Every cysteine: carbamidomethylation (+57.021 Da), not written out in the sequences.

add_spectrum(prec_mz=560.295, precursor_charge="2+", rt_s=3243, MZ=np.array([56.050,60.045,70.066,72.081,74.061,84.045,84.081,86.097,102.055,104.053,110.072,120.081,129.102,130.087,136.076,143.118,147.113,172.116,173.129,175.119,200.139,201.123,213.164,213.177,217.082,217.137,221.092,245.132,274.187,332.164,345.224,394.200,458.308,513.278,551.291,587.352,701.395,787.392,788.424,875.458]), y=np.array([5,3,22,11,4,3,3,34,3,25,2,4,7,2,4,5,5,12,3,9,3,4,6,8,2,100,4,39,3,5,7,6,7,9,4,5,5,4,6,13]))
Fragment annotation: 175.12 is y1 +R; 274.19 is y2 +V; 345.22 is y3 +A; 458.31 is y4 +L; 587.35 is y5 +E; 701.40 is y6 +N; 788.42 is y7 +S; 875.46 is y8 +S; 245.13 is b2 +ML; 332.16 is b3 +S; 217.14 is a2; 551.29 is prec-H2O++; 173.13 is internal LS-CO; 201.12 is internal LS; 60.05 is imm. S; 72.08 is imm. V; 84.05 is imm. E-H2O; 86.10 is imm. L/I; 102.06 is imm. E; 104.05 is imm. M
Best candidate: MLSSNELAVR
How sure: very high, 99%
Mods: none
Elemental formula: C46H82N14O16S
Explained intensity: 71%
Bond coverage: 8 of 9
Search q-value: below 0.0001

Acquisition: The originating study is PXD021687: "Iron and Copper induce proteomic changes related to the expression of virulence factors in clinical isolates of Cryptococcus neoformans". Source species: Cryptococcus neoformans VNI. Conditions of this sample: strain: clinical isolate 2807 (VNI); material: cytoplasmic protein extract of yeast cells; medium: minimal medium. Digested with trypsin. Mass spectrometer: Q Exactive HF.